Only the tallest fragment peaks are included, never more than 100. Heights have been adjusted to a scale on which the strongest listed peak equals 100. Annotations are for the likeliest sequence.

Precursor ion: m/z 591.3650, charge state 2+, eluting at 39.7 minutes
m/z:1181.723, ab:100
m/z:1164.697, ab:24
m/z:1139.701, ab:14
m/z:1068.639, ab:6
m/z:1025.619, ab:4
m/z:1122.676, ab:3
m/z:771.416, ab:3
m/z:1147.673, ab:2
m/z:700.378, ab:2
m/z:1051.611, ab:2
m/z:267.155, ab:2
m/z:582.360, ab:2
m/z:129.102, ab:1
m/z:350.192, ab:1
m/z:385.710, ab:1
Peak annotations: 1025.619 [y9], 582.360 [prec-H2O++], 1181.723 [prec]
Likeliest peptide: RPRGRLVQSL (confidence 60%)

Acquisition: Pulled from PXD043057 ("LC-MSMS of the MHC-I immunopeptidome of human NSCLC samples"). The sample comes from Homo sapiens. Experimental condition: material: lung tumor tissue; clinical group: non-small cell lung carcinoma; extract: MHC class I immunoprecipitation (W6/32), eluted peptides. The peptides were measured without protease digestion. Mass spectrometer used: orbitrap.